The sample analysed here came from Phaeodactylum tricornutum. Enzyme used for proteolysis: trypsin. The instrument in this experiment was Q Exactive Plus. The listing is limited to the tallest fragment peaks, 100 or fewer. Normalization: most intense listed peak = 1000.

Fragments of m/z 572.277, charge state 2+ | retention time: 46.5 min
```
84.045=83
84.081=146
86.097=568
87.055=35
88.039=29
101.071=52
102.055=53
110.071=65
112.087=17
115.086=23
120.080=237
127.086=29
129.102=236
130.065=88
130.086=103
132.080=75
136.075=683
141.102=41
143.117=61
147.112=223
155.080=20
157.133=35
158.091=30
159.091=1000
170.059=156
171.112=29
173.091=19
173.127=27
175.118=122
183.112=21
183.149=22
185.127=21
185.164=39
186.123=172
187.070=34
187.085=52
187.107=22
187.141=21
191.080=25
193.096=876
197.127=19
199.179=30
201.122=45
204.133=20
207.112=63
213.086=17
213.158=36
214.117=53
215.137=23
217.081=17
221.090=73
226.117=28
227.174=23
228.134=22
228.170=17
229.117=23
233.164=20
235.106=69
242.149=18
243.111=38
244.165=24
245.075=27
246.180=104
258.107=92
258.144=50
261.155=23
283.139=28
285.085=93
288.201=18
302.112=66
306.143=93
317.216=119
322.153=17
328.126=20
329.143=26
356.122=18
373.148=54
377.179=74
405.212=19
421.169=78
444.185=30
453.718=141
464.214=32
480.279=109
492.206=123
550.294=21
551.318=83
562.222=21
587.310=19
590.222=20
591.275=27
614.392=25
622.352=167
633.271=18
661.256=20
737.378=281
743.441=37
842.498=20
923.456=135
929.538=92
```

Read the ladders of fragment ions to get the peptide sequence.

The precursor ion (m/z 572.277, charge 2+) has a neutral mass of 1142.539 Da.

y series, C-terminal residue first, counted from water plus a proton (19.018):
y1 147.112: +128.094 = K
y2 246.180: +99.068 = V
y3 317.216: +71.036 = A
y4 480.279: +163.063 = Y
y5 551.318: +71.039 = A
y6 622.352: +71.034 = A
y7 737.378: +115.026 = D
y8 923.456: +186.078 = W
From the final y ion to the whole peptide (MH+): 220.09 = a gap, perhaps G + Y

Together the steps give [220.09 Da]WDAAYAVK, with each open stretch written as its mass.

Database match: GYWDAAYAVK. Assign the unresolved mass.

220.09 Da is GY, whose residues add up to 220.085.
Total: 1142.540 Da calculated, 1142.539 Da from the precursor.

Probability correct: 0.99
What each peak is:
| m/z | ion |
|---|---|
| 147.112 | y1+ |
| 246.180 | y2+ |
| 317.216 | y3+ |
| 480.279 | y4+ |
| 551.318 | y5+ |
| 622.352 | y6+ |
| 737.378 | y7+ |
| 923.456 | y8+ |
| 221.090 | b2+ |
| 129.102 | y1-H2O+ |
| 130.086 | y1-NH3+ |
| 228.170 | y2-H2O+ |
| 453.718 | y8-NH3++ |
| 193.096 | a2+ |
| 143.117 | AV-CO internal |
| 171.112 | AV internal |
| 187.070 | DA internal |
| 207.112 | AY-CO internal |
| 235.106 | AY internal |
| 258.107 | DAA internal |
| 302.112 | WD internal |
| 306.143 | AAY internal |
| 373.148 | WDA internal |
| 377.179 | AAYA internal |
| 405.212 | AYAV internal |
| 421.169 | DAAY internal |
| 444.185 | WDAA internal |
| 84.081 | imm. K-NH3 |
| 88.039 | imm. D |
| 136.075 | imm. Y |
| 159.091 | imm. W |